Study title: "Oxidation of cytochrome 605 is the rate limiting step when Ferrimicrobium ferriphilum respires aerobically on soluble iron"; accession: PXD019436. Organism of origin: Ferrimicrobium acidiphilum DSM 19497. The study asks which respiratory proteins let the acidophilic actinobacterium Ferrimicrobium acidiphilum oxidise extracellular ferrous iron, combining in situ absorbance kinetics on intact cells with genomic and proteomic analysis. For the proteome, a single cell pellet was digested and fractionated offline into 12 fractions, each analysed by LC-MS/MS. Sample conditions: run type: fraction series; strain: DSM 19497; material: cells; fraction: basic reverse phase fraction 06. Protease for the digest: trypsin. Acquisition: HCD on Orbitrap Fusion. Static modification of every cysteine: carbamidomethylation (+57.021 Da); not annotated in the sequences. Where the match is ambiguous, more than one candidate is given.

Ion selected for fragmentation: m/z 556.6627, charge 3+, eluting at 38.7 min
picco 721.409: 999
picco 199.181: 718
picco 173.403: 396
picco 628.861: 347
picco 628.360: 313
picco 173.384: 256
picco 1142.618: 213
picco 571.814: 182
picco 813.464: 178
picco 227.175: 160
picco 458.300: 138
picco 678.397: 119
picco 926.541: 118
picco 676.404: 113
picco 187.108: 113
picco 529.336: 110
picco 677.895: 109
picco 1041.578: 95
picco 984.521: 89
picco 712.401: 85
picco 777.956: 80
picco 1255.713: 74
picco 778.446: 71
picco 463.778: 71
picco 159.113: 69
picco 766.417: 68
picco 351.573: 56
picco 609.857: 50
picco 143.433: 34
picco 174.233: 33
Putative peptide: LISVITDIHFAPTLK
ID confidence: 99%
Mods: none
Elemental formula: C79H130N18O21
Theoretical neutral mass: 1666.9658 Da
Mass error: +0.3 ppm
Observed mass: 1666.966 Da
Residues the ladder does not order: P12-K15
Explained peaks:
internal-SV-CO: 159.113
internal-SV: 187.108
a2: 199.181
b2: 227.175
y4: 458.300
y8++: 463.778
y5: 529.336
y10++: 571.814
y11++: 628.360
y11++ M+1: 628.861
y6: 676.404
y12++: 677.895
y12++ M+1: 678.397
y13-H2O++: 712.401
y13++: 721.409
y14++: 777.956
y7: 813.464
y8: 926.541
y9: 1041.578
y10: 1142.618
y11: 1255.713